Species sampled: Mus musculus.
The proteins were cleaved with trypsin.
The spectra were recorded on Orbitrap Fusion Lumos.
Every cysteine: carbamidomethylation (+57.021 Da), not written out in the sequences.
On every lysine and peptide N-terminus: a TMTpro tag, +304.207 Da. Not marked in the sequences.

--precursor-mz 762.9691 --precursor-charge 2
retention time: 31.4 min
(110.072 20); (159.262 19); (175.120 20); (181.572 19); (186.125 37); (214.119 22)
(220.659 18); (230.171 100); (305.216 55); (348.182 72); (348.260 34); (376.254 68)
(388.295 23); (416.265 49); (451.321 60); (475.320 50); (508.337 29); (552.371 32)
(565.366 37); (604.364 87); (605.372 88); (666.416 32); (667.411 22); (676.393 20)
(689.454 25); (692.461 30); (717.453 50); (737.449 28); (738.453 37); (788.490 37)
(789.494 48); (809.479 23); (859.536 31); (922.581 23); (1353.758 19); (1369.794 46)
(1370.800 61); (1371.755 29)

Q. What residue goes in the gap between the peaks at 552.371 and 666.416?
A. For a gap of 114.045, the match is asparagine (N), with residue mass 114.043.

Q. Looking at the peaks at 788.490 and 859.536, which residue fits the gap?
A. Measured gap 71.046 versus residue mass 71.037: a match to alanine (A).

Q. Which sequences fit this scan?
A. AVELAANTK
Reliability: very high, 99%

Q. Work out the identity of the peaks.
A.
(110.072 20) n/a; (159.262 19) n/a; (175.120 20) n/a; (181.572 19) n/a; (186.125 37) n/a; (214.119 22) n/a
(220.659 18) n/a; (230.171 100) n/a; (305.216 55) intact tag; (348.182 72) n/a; (348.260 34) a1; (376.254 68) b1
(388.295 23) n/a; (416.265 49) n/a; (451.321 60) y1; (475.320 50) b2; (508.337 29) n/a; (552.371 32) y2
(565.366 37) n/a; (604.364 87) b3; (605.372 88) n/a; (666.416 32) y3; (667.411 22) n/a; (676.393 20) n/a
(689.454 25) a4; (692.461 30) n/a; (717.453 50) b4; (737.449 28) y4; (738.453 37) n/a; (788.490 37) b5
(789.494 48) n/a; (809.479 23) n/a; (859.536 31) b6; (922.581 23) n/a; (1353.758 19) n/a; (1369.794 46) n/a
(1370.800 61) n/a; (1371.755 29) n/a

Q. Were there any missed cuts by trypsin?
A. None were missed.

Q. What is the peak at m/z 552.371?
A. The annotation at m/z 552.371 is y2, which stands for the last 2 residues (TK), charge 1+.

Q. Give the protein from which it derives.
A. Transketolase (Tkt, P40142), residues 457 to 465.

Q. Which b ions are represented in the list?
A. b1, b2, b3, b4, b5 and b6.